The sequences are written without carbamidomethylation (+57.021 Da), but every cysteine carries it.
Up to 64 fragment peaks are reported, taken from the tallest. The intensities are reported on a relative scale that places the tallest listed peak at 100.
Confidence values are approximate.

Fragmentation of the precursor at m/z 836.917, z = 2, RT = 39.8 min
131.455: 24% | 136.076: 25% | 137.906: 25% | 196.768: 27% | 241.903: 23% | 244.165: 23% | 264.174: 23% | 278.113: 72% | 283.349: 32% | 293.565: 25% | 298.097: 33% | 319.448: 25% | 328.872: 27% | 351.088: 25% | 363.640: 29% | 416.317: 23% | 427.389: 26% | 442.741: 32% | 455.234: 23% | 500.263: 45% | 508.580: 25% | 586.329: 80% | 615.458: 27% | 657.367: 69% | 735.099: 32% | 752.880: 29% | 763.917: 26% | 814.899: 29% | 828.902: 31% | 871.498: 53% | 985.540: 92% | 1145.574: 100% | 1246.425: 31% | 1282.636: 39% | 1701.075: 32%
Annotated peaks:
586.33 → y6
657.37 → y7 +A
871.50 → y9 +TI
985.54 → y10 +N
1145.57 → y11 +C
1282.64 → y12 +H
278.11 → b2 +YN
298.10 → internal HC
136.08 → immonium Y
Potential peptides: {"YNIHCNTIAPVAGSR": 0.99}
Formula: C71H113N23O22S
Theoretical neutral mass: 1671.8151 Da
Matched intensity: 44%
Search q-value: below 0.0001
Protein: Peroxisomal multifunctional enzyme type 2 (hsd17b4, A0A8C4I4R0)
Stretches of unproven order: Y1-N2, T7-I8, P10-R15

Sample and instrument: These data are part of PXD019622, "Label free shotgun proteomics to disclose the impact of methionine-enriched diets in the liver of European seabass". Source species: Dicentrarchus labrax. The proteins underwent trypsin digestion. Recorded on Q Exactive.